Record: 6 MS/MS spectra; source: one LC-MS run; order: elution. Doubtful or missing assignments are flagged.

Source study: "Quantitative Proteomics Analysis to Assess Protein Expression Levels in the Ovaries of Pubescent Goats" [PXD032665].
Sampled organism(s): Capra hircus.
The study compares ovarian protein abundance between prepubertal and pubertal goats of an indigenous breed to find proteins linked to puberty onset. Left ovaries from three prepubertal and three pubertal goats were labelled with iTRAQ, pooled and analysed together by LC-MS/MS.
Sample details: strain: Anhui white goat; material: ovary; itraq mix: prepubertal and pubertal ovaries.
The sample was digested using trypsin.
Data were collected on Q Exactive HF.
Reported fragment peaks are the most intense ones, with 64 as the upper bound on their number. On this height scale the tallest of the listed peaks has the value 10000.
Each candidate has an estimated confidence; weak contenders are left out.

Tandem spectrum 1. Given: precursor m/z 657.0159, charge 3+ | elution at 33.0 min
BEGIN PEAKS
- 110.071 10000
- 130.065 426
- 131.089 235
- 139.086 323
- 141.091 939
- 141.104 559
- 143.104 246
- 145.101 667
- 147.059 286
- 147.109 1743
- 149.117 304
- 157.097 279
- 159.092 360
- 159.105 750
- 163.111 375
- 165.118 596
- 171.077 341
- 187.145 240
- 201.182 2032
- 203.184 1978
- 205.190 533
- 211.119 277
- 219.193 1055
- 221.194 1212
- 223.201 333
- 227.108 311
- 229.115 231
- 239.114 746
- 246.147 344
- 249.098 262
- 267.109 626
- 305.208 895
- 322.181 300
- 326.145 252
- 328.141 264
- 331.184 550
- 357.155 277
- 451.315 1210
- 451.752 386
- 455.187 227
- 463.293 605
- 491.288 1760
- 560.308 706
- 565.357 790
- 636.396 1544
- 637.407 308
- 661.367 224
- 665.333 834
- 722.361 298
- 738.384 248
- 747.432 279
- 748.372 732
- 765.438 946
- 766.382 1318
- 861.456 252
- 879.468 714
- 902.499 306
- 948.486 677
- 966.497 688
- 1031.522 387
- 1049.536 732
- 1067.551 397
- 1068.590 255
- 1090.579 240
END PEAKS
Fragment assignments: {"451.315": "y1+", "565.357": "y2+", "636.396": "y3+", "765.438": "y4+", "902.499": "y5+", "451.752": "y5++", "1090.579": "y7+", "491.288": "b1+", "665.333": "b2+", "766.382": "b3+", "879.468": "b4+", "966.497": "b5+", "1067.551": "b6+", "747.432": "y4-H2O+", "748.372": "b3-H2O+", "861.456": "b4-H2O+", "948.486": "b5-H2O+", "1049.536": "b6-H2O+", "463.293": "a1+", "738.384": "a3+", "211.119": "int. TH-CO", "239.114": "int. TH", "249.098": "int. HE-H2O", "267.109": "int. HE", "326.145": "int. STH", "455.187": "int. STHE", "110.071": "immonium H", "159.092": "immonium W"}
Potential peptides:
* [iTRAQ8plex]-WC[Propionamide]TISTHEANK[iTRAQ8plex] (confidence 90%)

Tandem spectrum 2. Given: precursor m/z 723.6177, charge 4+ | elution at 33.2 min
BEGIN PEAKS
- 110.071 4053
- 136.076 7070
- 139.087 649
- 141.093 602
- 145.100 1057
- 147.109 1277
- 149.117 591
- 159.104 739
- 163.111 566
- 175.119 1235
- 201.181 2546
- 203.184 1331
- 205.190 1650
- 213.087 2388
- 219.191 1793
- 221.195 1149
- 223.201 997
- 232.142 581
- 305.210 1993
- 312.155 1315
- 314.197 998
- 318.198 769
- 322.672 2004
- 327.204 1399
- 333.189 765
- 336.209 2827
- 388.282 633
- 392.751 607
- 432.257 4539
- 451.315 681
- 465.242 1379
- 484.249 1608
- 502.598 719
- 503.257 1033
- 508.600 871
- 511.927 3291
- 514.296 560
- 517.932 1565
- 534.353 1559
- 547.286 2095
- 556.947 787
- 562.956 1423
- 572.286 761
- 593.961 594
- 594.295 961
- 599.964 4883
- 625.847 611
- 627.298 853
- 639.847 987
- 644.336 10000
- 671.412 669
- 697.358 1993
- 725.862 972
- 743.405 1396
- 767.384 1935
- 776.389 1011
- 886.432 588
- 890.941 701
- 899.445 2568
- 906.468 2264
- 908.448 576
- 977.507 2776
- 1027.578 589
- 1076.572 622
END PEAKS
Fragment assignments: {"175.119": "y1+", "232.142": "y2+", "333.189": "y3+", "432.257": "y4+", "547.286": "y5+", "644.336": "y6+", "322.672": "y6++", "743.405": "y7+", "906.468": "y8+", "977.507": "y9+", "1076.572": "y10+", "534.353": "b2+", "671.412": "b3+", "336.209": "b3++", "392.751": "b4++", "1027.578": "b6+", "514.296": "b6++", "639.847": "b8++", "697.358": "b9++", "465.242": "b9+++", "725.862": "b10++", "484.249": "b10+++", "776.389": "b11++", "517.932": "b11+++", "572.286": "b12+++", "908.448": "b13++", "327.204": "b3-H2O++", "767.384": "b11-H2O++", "899.445": "b13-H2O++", "213.087": "int. PD", "312.155": "int. VPD", "110.071": "immonium H", "136.076": "immonium Y", "305.210": "tag ion"}
Potential peptides:
* [iTRAQ8plex]-KTHIQDNHDGTYTVAYVPDVTGR (confidence 60%)
* K[iTRAQ8plex]THIQDNHDGTYTVAYVPDVTGR (confidence 35%)
These differ only in where the modification sits.

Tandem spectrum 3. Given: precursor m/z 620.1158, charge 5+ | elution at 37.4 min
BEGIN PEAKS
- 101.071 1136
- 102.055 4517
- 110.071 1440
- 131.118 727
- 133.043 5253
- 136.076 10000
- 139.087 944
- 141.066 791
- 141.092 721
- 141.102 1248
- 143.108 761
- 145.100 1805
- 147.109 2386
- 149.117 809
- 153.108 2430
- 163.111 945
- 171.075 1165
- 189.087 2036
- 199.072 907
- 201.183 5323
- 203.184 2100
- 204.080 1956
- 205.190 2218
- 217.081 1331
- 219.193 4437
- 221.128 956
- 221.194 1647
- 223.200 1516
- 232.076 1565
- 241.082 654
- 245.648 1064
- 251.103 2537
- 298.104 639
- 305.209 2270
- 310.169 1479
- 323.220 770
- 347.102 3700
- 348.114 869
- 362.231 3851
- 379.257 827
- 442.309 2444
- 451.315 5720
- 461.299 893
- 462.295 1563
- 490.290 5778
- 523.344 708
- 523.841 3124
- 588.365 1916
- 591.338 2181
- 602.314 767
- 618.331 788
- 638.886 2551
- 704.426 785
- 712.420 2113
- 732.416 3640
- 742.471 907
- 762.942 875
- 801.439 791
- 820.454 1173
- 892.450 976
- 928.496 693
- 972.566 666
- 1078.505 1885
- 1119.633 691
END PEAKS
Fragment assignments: {"451.315": "y1+", "442.309": "y2++", "523.841": "y3++", "588.365": "y4++", "638.886": "y5++", "712.420": "y6++", "762.942": "y7++", "820.454": "y8++", "928.496": "y10++", "362.231": "b1+", "490.290": "b2+", "732.416": "b4+", "892.450": "b5+", "1078.505": "b7+", "462.295": "a2+", "591.338": "a3+", "189.087": "int. SE-CO", "199.072": "int. SE-H2O", "204.080": "int. C[Carbamidomethyl]A-CO", "217.081": "int. SE", "232.076": "int. C[Carbamidomethyl]A", "251.103": "int. YS", "347.102": "int. C[Carbamidomethyl]AD", "101.071": "immonium Q", "102.055": "immonium E", "133.043": "immonium C(cam)", "136.076": "immonium Y", "305.209": "tag ion"}
Potential peptides:
* [iTRAQ8plex]-GQELC[Carbamidomethyl]ADYSEN[Deamidated]TFTEYK[iTRAQ8plex]K[iTRAQ8plex] (confidence 90%)

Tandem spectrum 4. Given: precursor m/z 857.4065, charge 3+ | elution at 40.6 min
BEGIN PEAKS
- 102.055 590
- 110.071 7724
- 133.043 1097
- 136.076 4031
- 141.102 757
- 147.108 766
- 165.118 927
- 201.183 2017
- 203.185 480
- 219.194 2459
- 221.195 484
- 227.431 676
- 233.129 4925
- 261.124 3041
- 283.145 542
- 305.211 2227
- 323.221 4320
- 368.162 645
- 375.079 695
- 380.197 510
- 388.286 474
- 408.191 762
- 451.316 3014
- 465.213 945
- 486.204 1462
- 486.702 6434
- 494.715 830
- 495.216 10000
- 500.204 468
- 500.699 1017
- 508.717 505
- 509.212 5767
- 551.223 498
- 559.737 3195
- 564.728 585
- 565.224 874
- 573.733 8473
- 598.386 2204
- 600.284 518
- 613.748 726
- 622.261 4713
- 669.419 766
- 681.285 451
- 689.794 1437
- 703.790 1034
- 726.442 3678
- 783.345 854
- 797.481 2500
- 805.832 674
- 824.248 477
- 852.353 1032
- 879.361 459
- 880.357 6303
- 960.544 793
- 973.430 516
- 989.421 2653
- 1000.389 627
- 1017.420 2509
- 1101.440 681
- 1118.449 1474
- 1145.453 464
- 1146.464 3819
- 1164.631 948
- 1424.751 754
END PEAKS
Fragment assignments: {"451.316": "y1+", "598.386": "y2+", "669.419": "y3+", "726.442": "y4+", "797.481": "y5+", "960.544": "y6+", "1164.631": "y8+", "1424.751": "y10+", "783.345": "b4+", "880.357": "b5+", "1017.420": "b6+", "509.212": "b6++", "1146.464": "b7+", "573.733": "b7++", "622.261": "b8++", "703.790": "b9++", "805.832": "b11++", "1000.389": "b6-NH3+", "500.204": "b6-H2O++", "500.699": "b6-NH3++", "564.728": "b7-H2O++", "565.224": "b7-NH3++", "613.748": "b8-NH3++", "989.421": "a6+", "233.129": "int. PY-CO", "261.124": "int. PY", "368.162": "int. YFG", "408.191": "int. PYF", "465.213": "int. PYFG", "102.055": "immonium E", "110.071": "immonium H", "133.043": "immonium C(cam)", "136.076": "immonium Y", "305.211": "tag ion"}
Potential peptides:
* [iTRAQ8plex]-C[Carbamidomethyl]AC[Carbamidomethyl]SN[Ammonia-loss]HEPYFGYAGAFK[iTRAQ8plex] (confidence 75%)

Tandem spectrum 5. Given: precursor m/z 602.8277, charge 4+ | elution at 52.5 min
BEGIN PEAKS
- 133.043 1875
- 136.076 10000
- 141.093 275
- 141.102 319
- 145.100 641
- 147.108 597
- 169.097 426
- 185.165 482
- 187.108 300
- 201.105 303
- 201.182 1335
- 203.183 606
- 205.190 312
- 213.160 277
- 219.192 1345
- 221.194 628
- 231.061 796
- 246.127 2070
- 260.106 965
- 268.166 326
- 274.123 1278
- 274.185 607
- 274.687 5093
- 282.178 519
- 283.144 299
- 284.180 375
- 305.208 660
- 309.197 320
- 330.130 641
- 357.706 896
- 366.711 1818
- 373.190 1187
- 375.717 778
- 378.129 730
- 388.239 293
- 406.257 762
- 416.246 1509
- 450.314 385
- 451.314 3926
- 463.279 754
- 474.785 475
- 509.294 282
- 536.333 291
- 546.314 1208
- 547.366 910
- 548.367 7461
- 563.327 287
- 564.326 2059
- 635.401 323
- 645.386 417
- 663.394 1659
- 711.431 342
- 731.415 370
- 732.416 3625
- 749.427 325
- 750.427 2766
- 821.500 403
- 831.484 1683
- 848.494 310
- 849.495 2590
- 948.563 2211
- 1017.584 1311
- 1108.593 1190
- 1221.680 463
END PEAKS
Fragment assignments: {"451.314": "y1+", "548.367": "y2+", "274.687": "y2++", "711.431": "y3+", "406.257": "b1+", "463.279": "b2+", "564.326": "b3+", "663.394": "b4+", "750.427": "b5+", "849.495": "b6+", "948.563": "b7+", "1108.593": "b8+", "1221.680": "b9+", "546.314": "b3-H2O+", "645.386": "b4-H2O+", "732.416": "b5-H2O+", "831.484": "b6-H2O+", "536.333": "a3+", "635.401": "a4+", "821.500": "a6+", "169.097": "int. VS-H2O", "185.165": "int. LV-CO", "187.108": "int. VS", "213.160": "int. LV", "231.061": "int. N[Deamidated]D", "246.127": "int. C[Carbamidomethyl]L-CO", "260.106": "int. VC[Carbamidomethyl]", "274.123": "int. C[Carbamidomethyl]L", "330.130": "int. VN[Deamidated]D", "373.190": "int. VC[Carbamidomethyl]L", "378.129": "int. N[Deamidated]DF", "133.043": "immonium C(cam)", "136.076": "immonium Y", "305.208": "tag ion"}
Potential peptides:
* [iTRAQ8plex]-TGTVSVVC[Carbamidomethyl]LVN[Deamidated]DFYPK[iTRAQ8plex] (confidence 80%)
* [iTRAQ8plex]-TGTVSVVC[Carbamidomethyl]LVNDFYPK[iTRAQ8plex] with an M+1 precursor (confidence 10%)
The 1 Da shift has two readings: isotope or deamidation.

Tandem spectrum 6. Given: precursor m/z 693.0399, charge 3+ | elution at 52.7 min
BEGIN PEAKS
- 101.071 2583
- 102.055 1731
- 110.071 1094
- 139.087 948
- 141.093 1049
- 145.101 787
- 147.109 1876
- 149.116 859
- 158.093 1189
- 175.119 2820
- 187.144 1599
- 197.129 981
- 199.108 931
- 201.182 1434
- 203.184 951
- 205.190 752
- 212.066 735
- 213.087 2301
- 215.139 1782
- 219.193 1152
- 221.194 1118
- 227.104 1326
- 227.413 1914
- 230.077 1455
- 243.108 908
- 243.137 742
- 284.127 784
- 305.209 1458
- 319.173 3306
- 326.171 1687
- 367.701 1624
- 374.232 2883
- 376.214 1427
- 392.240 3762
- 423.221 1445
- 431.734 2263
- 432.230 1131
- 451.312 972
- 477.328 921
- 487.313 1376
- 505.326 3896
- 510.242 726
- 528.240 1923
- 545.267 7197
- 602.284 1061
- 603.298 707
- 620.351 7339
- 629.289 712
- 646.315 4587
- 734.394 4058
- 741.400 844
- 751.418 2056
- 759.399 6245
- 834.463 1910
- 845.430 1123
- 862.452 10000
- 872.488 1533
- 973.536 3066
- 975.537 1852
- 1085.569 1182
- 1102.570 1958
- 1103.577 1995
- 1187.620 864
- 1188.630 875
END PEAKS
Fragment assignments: {"175.119": "y1+", "319.173": "y3+", "545.267": "y5+", "646.315": "y6+", "759.399": "y7+", "872.488": "y8+", "973.536": "y9+", "1102.570": "y10+", "392.240": "b1+", "505.326": "b2+", "620.351": "b3+", "734.394": "b4+", "862.452": "b5+", "975.537": "b6+", "158.093": "y1-NH3+", "528.240": "y5-NH3+", "629.289": "y6-NH3+", "741.400": "y7-H2O+", "487.313": "b2-H2O+", "845.430": "b5-NH3+", "1187.620": "b8-H2O+", "477.328": "a2+", "834.463": "a5+", "187.144": "int. TL-CO", "197.129": "int. TL-H2O", "199.108": "int. TP", "215.139": "int. TL", "227.104": "int. PE", "230.077": "int. N[Deamidated]N", "243.108": "int. NQ", "101.071": "immonium Q", "102.055": "immonium E", "305.209": "tag ion", "1103.577": "y10+ isotope", "1188.630": "b8-H2O+ isotope"}
Potential peptides:
* [iTRAQ8plex]-SLN[Deamidated]NQIETLLTPEGSR (confidence 95%)